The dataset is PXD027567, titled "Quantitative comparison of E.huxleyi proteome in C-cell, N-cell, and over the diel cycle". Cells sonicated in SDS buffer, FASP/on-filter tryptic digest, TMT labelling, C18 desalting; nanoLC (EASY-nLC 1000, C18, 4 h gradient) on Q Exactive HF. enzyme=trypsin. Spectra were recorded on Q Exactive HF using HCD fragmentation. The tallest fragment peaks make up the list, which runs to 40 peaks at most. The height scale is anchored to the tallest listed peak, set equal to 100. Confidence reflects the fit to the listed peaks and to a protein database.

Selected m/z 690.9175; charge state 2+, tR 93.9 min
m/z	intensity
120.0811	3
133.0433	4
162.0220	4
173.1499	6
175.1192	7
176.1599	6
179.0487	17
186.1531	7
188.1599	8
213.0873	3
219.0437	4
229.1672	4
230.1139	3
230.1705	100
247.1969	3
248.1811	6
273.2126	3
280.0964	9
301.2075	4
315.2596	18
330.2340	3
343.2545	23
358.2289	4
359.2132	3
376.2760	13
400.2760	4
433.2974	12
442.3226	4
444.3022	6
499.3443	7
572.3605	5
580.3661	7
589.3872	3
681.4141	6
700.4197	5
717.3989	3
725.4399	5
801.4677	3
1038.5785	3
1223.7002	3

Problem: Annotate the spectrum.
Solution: 376.2760 is y1 +K[TMT6plex], 433.2974 is y2 +G, 580.3661 is y3 +F, 681.4141 is y4 +T, 1038.5785 is y7 +TQQ, 343.2545 is b1 +[TMT6plex]-L, 444.3022 is b2 +T, 572.3605 is b3 +Q, 700.4197 is b4 +Q, 801.4677 is b5 +T, 315.2596 is a1, 120.0811 is Imm-F, 230.1705 is whole tag

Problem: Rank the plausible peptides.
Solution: [TMT6plex]-LTQQTFGK[TMT6plex] (confidence 99%)

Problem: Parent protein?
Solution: Pyruvate dehydrogenase E1, alpha subunit (EHUX00137_LOCUS46395, R1B9S2), residues 508 to 515.

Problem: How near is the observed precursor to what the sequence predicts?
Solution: The theoretical value, m/z 690.9162, yields a relative error of +1.9 ppm.

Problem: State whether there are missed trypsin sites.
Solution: Missed sites: 0.

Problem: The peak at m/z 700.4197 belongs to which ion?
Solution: Identity of m/z 700.4197: b4 - the first 4 residues (LTQQ), charge 1+.